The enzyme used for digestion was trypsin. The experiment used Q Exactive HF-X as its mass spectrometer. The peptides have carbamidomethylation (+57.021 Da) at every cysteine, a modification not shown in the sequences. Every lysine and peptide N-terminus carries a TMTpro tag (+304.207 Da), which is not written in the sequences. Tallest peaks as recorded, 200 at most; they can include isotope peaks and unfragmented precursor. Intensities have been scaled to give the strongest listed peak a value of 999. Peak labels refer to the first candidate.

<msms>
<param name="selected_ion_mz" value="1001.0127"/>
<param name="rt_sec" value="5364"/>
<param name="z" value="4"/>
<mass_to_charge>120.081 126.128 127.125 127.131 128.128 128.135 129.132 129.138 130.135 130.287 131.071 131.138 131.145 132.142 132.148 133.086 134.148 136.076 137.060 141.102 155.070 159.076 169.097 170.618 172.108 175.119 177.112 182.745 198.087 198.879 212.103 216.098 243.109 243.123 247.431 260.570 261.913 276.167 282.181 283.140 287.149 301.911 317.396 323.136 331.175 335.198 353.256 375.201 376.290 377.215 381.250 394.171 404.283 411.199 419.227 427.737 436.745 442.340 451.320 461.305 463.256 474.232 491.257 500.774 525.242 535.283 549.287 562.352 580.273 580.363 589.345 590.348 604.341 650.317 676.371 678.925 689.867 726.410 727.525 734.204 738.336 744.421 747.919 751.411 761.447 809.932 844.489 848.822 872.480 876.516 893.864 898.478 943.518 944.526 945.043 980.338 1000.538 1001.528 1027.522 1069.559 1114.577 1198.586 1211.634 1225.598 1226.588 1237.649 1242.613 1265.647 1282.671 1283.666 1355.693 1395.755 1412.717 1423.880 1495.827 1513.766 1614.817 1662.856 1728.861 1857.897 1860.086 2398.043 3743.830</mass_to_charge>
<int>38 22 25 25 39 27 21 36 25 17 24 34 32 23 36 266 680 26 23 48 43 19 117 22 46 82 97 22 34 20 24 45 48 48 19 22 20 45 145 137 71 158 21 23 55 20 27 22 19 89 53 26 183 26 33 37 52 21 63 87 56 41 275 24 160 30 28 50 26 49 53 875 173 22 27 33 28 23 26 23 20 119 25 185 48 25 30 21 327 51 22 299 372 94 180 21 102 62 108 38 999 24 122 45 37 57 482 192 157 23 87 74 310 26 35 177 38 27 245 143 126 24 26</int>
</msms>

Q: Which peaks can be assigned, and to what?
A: y1 +R = 175.119, y2 +T = 276.167, y3 +T = 377.215, y4 +N = 491.257, y5 +I = 604.341, y6 +F = 751.411, y7 +F = 898.478, y8 +E = 1027.522, y10 +QS = 1242.613, y11 +I = 1355.693, y12 +G = 1412.717, y13 +T = 1513.766, y14 +T = 1614.817, y16 +GG = 1728.861, y17 +E = 1857.897, b1 +V = 404.283, b2 +G = 461.305, b3 +E = 590.348, b5 +PG = 744.421, b6 +Q = 872.480, b7 +A = 943.518, b9 +GN = 1114.577, b10 +P = 1211.634, b11 +A = 1282.671, b12 +L = 1395.755, y4-17 = 474.232, b5-18 = 726.410, b11-17 = 1265.647, a1 = 376.290, a3 = 562.352, a6 = 844.489, int PA-28 = 141.102, int SA = 159.076, int PA = 169.097, int QS-18 = 198.087, int NP = 212.103, int QS = 216.098, int AGN = 243.109, int PAL = 282.181, int PGQ = 283.140, int FIN = 375.201, int PALV = 381.250, int PGQAG = 411.199, int PGQAGN = 525.242, imm. F = 120.081, imm. Y = 136.076, reporter = 126.128, reporter = 127.125, reporter = 127.131, reporter = 128.128, reporter = 128.135, reporter = 129.132, reporter = 129.138, reporter = 130.135, reporter = 131.138, reporter = 131.145, reporter = 132.142, reporter = 132.148, reporter = 134.148, b7 M+1 = 944.526, b11 M+1 = 1283.666

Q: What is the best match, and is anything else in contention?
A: VGEPGQAGNPALVSAYGTGLEGGTTGIQSEFFINTTR
Probability: 99%

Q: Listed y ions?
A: y1, y2, y3, y4, y5, y6, y7, y8, y10, y11, y12, y13, y14, y16 and y17.

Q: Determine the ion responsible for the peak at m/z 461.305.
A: Ion b2 is the peak at m/z 461.305: the first 2 residues (VG), charge 1+.

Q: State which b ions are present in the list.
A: b1, b2, b3, b5, b6, b7, b9, b10, b11 and b12.

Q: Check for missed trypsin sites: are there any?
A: Missed sites: 0.